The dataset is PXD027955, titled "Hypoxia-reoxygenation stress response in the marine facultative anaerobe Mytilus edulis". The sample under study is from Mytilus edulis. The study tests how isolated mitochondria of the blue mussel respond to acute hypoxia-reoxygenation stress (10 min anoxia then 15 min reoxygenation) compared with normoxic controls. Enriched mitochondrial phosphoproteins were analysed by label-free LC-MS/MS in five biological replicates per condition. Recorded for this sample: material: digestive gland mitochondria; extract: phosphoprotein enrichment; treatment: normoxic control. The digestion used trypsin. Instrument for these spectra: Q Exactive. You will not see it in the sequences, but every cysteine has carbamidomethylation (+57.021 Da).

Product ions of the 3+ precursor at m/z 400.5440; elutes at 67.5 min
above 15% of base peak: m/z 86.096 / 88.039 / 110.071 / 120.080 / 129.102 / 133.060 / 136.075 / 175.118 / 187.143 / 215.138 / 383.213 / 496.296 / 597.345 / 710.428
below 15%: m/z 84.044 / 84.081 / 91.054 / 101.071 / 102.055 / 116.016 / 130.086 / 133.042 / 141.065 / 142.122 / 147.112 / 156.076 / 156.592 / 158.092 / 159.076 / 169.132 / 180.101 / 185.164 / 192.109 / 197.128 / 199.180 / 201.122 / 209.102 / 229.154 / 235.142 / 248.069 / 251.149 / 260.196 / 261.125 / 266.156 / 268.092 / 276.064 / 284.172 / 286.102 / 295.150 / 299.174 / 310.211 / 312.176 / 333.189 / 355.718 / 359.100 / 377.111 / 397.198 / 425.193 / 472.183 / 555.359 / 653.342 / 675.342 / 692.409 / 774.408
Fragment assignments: 175.12: y1+ +R, 312.18: y2+ +H, 156.59: y2++, 383.21: y3+ +A, 192.11: y3++, 496.30: y4+ +I, 597.35: y5+ +T, 299.17: y5++, 710.43: y6+ +L, 355.72: y6++, 276.06: b2+ +DC, 377.11: b3+ +T, 158.09: y1-NH3+, 295.15: y2-NH3+, 359.10: b3-H2O+, 472.18: b4-H2O+, 88.04: a1+, 248.07: a2+, 187.14: internal-TI-CO, 197.13: internal-TI-H2O, 209.10: internal-AH, 215.14: internal-TI, 86.10: immonium L/I, 110.07: immonium H, 133.04: immonium C(cam)
Peptide matches:
#1 DCTILTIAHR (confidence 99%)
Molecular formula: C50H86N16O16S; Monoisotopic mass: 1198.6128 Da; Error: -2.2 ppm; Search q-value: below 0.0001; Observed mass: 1198.610 Da; Order not shown by the fragments: D1-C2